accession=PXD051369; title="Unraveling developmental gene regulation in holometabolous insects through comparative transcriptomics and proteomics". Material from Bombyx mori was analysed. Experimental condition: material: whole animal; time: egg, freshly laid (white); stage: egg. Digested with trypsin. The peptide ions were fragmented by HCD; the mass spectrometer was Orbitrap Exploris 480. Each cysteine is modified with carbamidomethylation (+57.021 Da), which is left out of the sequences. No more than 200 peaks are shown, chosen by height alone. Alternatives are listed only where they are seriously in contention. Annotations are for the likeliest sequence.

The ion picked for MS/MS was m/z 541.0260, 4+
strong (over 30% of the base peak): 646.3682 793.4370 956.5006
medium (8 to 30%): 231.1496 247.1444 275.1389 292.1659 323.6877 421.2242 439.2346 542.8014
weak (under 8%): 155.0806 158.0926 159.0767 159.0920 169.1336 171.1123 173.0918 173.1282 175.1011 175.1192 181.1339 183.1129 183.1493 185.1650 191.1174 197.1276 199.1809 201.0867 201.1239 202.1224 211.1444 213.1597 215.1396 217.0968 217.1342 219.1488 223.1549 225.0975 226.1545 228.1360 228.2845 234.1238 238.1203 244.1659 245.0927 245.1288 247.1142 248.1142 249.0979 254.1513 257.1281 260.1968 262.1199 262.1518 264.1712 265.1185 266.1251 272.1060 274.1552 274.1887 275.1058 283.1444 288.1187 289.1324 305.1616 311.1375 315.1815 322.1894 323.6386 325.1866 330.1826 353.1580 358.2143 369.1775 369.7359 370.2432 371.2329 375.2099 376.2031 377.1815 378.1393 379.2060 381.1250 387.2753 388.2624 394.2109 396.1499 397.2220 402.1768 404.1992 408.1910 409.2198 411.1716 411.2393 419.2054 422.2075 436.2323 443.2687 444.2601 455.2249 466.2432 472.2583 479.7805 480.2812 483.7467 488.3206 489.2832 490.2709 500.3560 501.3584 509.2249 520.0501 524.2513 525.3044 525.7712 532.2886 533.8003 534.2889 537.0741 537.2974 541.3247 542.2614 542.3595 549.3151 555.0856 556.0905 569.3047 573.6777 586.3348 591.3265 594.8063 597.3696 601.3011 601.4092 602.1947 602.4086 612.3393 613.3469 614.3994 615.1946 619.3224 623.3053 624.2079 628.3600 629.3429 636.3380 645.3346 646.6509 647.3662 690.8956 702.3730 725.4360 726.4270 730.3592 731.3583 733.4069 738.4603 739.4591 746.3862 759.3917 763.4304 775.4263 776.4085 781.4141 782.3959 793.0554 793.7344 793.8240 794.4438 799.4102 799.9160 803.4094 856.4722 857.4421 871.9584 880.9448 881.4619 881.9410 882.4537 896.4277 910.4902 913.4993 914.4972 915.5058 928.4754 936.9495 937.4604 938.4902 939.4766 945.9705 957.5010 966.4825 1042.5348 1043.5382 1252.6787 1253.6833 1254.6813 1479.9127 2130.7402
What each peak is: y2 +LK at 260.1968, y3 +Q at 388.2624, y6 +LSH at 725.4360, y7 +M at 856.4722, y8 +G at 913.4993, y9 +E at 1042.5348, y11 +PI at 1252.6787, y12(2+) +K at 690.8956, y14(2+) +GC at 799.4102, y15(2+) +Y at 880.9448, b2 +IS at 201.1239, y3-17 at 371.2329, y10-18(2+) at 569.3047, y16-17(2+) at 936.9495, b2-18 at 183.1129, b3-18 at 254.1513, a2 at 173.1282, a3 at 244.1659, y14(2+) iso1 at 799.9160, y8 iso1 at 914.4972, y8 iso2 at 915.5058, y9 iso1 at 1043.5382, y11 iso1 at 1253.6833, y11 iso2 at 1254.6813
Peptide call: ISAEYGCKPIEGMLSHQLK
Reliability: 90%
Lower-ranked matches: none found
Modified residues: only the fixed ones | Theoretical neutral mass: 2160.0707 Da | Mass error: +1.9 ppm | Backbone bonds with an ion: 11 of 18 | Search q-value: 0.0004 | Protein: Peptidase M24 domain-containing protein (101746307, A0A8R2AWE7) | Protein positions: 169-187 | Taxon: Bombyx mori | Neutral mass: 2160.075 Da